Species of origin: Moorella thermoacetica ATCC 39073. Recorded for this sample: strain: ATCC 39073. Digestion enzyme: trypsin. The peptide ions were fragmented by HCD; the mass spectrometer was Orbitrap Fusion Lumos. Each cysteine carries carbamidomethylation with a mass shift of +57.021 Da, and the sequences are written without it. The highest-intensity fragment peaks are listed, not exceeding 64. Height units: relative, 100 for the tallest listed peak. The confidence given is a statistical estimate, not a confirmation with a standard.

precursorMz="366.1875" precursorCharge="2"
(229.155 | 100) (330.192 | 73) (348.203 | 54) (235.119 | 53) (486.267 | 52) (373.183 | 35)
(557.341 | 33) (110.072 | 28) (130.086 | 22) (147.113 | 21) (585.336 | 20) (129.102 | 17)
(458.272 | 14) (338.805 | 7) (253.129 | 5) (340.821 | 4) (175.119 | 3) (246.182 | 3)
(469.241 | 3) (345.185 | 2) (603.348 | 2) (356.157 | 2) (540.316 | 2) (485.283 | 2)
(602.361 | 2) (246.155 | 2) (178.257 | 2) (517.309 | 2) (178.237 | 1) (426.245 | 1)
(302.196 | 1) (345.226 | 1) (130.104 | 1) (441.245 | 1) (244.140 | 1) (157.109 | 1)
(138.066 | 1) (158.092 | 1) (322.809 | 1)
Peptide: EADAVAR
Estimated confidence: 90%
Mods: none; Formula: C29H50N10O12; Calculated mass: 730.3610 Da; Share of listed intensity explained: 2%; Cleavages seen: 3 of 6; Precursor neutral mass: 730.360 Da; Order not fixed by the main ion series: E1-A4
Annotation: 175.12 [y1]; 246.16 [y2]; 345.23 [y3]; 157.11 [y1-H2O]; 158.09 [y1-NH3]